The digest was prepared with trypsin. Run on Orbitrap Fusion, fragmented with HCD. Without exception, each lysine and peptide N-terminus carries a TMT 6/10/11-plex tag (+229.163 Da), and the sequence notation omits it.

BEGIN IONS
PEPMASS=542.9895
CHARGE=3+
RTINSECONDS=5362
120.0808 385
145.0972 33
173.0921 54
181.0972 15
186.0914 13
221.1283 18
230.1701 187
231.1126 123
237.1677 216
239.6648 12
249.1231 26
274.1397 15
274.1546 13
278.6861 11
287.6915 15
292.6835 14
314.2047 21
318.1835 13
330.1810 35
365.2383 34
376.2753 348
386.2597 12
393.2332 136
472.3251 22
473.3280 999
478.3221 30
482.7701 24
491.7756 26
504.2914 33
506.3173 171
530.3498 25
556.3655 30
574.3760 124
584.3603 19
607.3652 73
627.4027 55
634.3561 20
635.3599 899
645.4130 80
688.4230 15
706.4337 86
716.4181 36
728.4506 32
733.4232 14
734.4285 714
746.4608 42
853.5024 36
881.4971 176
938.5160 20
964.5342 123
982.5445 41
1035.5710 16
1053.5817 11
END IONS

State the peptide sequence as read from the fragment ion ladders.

Charge 3+ and m/z 542.9895 put the neutral mass of the precursor at 1625.947 Da.

The y ions, taken from the C-terminus, build up from water plus a proton (19.018):
y1 376.2753: +357.2575 = K(+229.16)
y2 473.3280: +97.0527 = P
y3 574.3760: +101.0480 = T
y4 645.4130: +71.0370 = A
y5 746.4608: +101.0478 = T
Subtracting the last y ion from MH+: 880.49 = a gap of unknown composition

b ions in order from the N-terminus, measured from a proton (1.007):
b1 393.2332: +392.2259 = Y with the terminal +229.16
b2 506.3173: +113.0841 = L/I
b3 635.3599: +129.0426 = E
b4 734.4285: +99.0686 = V
b5 881.4971: +147.0686 = F
b6 982.5445: +101.0474 = T
b7 1053.5817: +71.0372 = A
From the end of the b ladder to the whole peptide (MH+, less water): 555.36 = a gap of unknown composition

Result: YIEVFTATPK, 1625.943 Da (calculated). Note that the steps do not separate L from I.

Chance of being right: 99%
Fragment annotation: y2 473.3280, b3 635.3599, b4 734.4285, Imm-F 120.0808, y1 376.2753, y2++ 237.1677, cleaved tag 230.1701, b5 881.4971, b2 506.3173, b1 393.2332, y3 574.3760, int(FT-H2O) 231.1126, b6-H2O 964.5342, a4 706.4337, y4 645.4130, a3 607.3652, y4-H2O 627.4027, int(TA) 173.0921, y5 746.4608, b6 982.5445, a5 853.5024, b4-H2O 716.4181, a1 365.2383, int(TA-CO) 145.0972, y5-H2O 728.4506, y3-H2O 556.3655, a2 478.3221, int(FT) 249.1231, y4-H2O++ 314.2047, int(FT-CO) 221.1283, b7-H2O 1035.5710, y3++ 287.6915, int(TAT) 274.1397, b7 1053.5817, y3-H2O++ 278.6861